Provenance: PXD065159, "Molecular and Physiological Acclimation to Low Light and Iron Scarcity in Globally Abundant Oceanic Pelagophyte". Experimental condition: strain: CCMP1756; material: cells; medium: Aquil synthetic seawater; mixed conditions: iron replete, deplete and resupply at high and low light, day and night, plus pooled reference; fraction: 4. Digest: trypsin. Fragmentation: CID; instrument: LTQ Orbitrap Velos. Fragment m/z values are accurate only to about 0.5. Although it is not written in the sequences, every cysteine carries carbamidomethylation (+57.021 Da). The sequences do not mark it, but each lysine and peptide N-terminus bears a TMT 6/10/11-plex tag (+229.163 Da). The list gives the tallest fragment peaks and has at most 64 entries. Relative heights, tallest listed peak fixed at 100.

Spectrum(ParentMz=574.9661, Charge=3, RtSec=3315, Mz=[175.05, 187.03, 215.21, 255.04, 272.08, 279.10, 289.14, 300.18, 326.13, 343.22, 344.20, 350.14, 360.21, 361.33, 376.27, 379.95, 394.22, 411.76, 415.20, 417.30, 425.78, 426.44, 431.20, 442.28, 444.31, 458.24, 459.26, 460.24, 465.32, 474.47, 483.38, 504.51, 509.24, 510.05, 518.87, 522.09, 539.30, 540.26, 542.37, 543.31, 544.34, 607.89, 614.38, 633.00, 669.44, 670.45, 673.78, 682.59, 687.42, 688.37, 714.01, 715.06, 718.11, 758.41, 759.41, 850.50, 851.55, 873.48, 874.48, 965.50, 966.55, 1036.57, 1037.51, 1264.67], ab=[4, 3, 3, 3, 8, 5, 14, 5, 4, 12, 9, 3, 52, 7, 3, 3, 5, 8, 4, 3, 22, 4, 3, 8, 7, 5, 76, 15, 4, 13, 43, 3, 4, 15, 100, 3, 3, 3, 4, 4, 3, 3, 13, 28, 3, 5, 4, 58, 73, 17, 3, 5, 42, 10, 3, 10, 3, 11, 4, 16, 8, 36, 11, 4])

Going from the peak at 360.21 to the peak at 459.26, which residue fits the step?
Gap of 99.05 observed, consistent with residue mass 99.07 for valine (V).

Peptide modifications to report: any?
No, there is none to report.

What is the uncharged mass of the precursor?
Subtract 1.00728 from the m/z and multiply the result by 3: 1721.876 Da.

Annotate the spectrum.
* 175.05 = y1
* 289.14 = y2
* 360.21 = y3
* 459.26 = y4
* 758.41 = y7
* 379.95 = y7^2
* 873.48 = y8
* 444.31 = b2
* 850.50 = b5
* 425.78 = b5^2
* 965.50 = b6
* 483.38 = b6^2
* 1264.67 = b9
* 633.00 = b9^2
* 682.59 = b10^2
* 718.11 = b11^2
* 442.28 = y4-NH3
* 474.47 = b6-H2O^2
* 343.22 = b1 or y3-NH3
* 510.05 = b7-H2O^2 or y9-H2O^2
* 518.87 = y9^2 or b7^2
* 687.42 = y6 or b4
* 1036.57 = y9 or b7
* 361.33 = y3 13C
* 460.24 = y4 13C
* 759.41 = y7 13C
* 851.55 = b5 13C
* 874.48 = y8 13C
* 966.55 = b6 13C

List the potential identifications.
LTQDYDALDVANR, confident, 99%

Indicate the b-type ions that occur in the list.
b2, b5, b6, b9, b10 and b11.

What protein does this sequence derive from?
Large ribosomal subunit protein uL23 N-terminal domain-containing protein (PCAL00307_LOCUS3447, A0A6U1J6R7), residues 124 to 136.

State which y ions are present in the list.
y1, y2, y3, y4, y7 and y8.